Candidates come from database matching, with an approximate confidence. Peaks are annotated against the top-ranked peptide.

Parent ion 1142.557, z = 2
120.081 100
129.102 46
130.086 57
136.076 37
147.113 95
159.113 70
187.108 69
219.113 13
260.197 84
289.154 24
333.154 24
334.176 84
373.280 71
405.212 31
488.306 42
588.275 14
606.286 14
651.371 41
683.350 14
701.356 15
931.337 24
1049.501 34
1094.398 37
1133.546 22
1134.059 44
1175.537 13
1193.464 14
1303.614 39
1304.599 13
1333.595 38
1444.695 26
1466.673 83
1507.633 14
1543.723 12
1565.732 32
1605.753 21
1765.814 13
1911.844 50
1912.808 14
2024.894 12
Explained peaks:
- 120.08: imm F
- 129.10: y1-H2O
- 130.09: y1-NH3
- 136.08: imm Y
- 147.11: y1
- 159.11: a2
- 187.11: b2
- 219.11: int(FA)
- 260.20: y2
- 333.15: int(FAN)
- 334.18: b3
- 373.28: y3
- 405.21: b4
- 488.31: y4
- 588.28: y10 2+
- 606.29: b6
- 651.37: y5
- 701.36: b7-H2O
- 1049.50: y19 2+
- 1133.55: precursor-H2O 2+
- 1134.06: precursor-NH3 2+
- 1175.54: y10
- 1303.61: y12
- 1333.60: b13
- 1466.67: y13
- 1565.73: y14
- 1911.84: b18
- 2024.89: b19
Best candidate: SVFANSLVYGASDSNVYDLLK with a sodium ion in place of a proton (+21.982 Da) (unlocalised) (fairly high)
Protein's organism: Homo sapiens

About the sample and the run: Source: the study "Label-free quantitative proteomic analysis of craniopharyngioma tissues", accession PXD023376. The biological material was derived from Homo sapiens. The sample: material: tumor tissue; clinical group: adamantinomatous craniopharyngioma. The digest was prepared with trypsin. MS/MS on Q Exactive Plus, fragmentation by HCD.